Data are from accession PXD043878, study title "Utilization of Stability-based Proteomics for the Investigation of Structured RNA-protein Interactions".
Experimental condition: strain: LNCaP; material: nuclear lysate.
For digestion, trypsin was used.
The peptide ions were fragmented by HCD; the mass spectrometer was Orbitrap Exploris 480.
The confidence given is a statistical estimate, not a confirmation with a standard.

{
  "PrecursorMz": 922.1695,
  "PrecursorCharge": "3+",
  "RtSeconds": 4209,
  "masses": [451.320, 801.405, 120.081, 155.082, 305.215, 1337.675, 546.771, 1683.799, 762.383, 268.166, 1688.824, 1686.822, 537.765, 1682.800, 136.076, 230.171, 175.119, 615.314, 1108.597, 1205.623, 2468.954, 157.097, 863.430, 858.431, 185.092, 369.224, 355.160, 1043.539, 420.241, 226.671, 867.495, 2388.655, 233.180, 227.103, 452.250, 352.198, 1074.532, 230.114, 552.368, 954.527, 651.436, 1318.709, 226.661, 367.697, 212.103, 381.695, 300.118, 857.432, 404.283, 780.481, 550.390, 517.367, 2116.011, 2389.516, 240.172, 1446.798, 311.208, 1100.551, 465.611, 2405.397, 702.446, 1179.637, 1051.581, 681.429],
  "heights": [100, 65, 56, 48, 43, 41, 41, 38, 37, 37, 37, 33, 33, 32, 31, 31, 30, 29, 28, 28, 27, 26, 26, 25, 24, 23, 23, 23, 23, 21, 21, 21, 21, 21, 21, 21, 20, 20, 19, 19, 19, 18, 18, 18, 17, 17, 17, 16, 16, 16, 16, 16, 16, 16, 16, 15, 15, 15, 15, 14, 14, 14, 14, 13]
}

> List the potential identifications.
- [+304.2071]-M[+15.9949]YFTQTLLPGLAGPSGEMVK[+304.2071] | 99%

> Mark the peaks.
120.08 -> imm F | 136.08 -> imm Y | 268.17 -> int LPG | 305.22 -> cleaved tag | 451.32 -> y1 | 452.25 -> b1 | 550.39 -> y2 | 615.31 -> b2 | 681.43 -> y3 | 762.38 -> b3 | 863.43 -> b4 | 867.50 -> y5 | 954.53 -> y6 | 1051.58 -> y7 | 1074.53 -> b6-H2O | 1108.60 -> y8 | 1179.64 -> y9 | 1205.62 -> b7 | 1318.71 -> b8 | 1446.80 -> y12

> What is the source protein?
DNA mismatch repair protein Mlh1 (MLH1, P40692), residues 342 to 361.

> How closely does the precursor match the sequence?
Compared with the calculated m/z (922.1685), the error amounts to +1.1 ppm.